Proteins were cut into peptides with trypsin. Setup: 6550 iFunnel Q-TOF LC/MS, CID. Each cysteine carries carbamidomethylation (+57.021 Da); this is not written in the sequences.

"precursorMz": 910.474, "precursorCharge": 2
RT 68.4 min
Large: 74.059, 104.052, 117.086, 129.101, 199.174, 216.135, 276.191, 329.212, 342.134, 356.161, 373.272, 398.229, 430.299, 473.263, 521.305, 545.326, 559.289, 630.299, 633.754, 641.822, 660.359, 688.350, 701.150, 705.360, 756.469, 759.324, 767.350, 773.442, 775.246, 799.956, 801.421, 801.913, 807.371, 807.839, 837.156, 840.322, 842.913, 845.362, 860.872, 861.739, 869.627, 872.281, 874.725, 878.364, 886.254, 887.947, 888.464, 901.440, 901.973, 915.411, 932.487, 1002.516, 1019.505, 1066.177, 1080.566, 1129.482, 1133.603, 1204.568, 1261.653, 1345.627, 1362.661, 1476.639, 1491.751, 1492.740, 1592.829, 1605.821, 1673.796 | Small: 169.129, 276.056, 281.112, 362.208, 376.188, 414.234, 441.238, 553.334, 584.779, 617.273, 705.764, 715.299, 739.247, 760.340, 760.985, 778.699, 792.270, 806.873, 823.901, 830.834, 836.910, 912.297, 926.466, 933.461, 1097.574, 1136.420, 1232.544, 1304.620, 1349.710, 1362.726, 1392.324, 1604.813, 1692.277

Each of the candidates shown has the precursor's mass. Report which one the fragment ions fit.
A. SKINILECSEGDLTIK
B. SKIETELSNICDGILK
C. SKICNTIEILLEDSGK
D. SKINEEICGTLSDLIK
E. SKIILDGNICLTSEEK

Best fit: B
Matched b and y ions stand at 4 for A, 14 for B, 4 for C, 4 for D and 4 for E.

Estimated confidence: high
Peak labels: 74.059 = immonium T; 129.101 = y1-H2O; 216.135 = b2; 329.212 = b3; 430.299 = y4; 441.238 = b4-NH3; 545.326 = y5; 660.359 = a6; 688.350 = b6; 705.360 = y6; 773.442 = a7; 801.421 = b7; 888.464 = b8; 901.973 = parent-NH3(2+); 932.487 = y8; 1002.516 = b9; 1019.505 = y9; 1097.574 = b10-H2O; 1261.653 = y11; 1491.751 = y13; 1604.813 = y14